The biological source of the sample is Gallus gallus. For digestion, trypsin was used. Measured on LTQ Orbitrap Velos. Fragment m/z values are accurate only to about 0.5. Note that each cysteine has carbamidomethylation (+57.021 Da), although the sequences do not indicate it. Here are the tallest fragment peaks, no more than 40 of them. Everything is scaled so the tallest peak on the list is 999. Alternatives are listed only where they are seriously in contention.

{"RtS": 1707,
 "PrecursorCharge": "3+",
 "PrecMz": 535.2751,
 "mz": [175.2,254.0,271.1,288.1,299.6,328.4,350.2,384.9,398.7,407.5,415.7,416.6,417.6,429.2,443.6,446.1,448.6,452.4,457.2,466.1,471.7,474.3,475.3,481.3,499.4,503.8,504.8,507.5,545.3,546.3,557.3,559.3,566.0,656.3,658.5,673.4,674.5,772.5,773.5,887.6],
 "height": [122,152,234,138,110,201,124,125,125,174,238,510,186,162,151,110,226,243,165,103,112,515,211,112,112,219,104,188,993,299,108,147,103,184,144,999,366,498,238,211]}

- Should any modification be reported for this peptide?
  No modifications to list.

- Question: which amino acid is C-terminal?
  Arginine, R.

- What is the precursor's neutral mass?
  1602.803 Da, where the mass equals 3 times (m/z − 1.00728).

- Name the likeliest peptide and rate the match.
  1) NRCKGTDVQAWIR | firm, 99%

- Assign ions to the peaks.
  673.4  y(5)
545.3  y(4)
474.3  y(3)
416.6  b(7)++
772.5  y(6)
674.5  y(5) iso1
546.3  y(4) iso1
773.5  y(6) iso1
271.1  b(2)
887.6  y(7)
475.3  y(3) iso1
457.2  b(8)-H2O++ or y(3)-NH3
559.3  b(4)
350.2  b(6)-H2O++
175.2  y(1)
566.0  b(10)++
466.1  b(8)++

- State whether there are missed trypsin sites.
  Uncut after R2 and K4; total 2.

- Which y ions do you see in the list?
  y1, y3, y4, y5, y6 and y7.

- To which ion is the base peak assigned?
  Peak at m/z 673.4, assigned y(5): the last 5 residues (QAWIR), charge 1+.

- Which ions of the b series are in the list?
  b2, b4, b7, b8 and b10.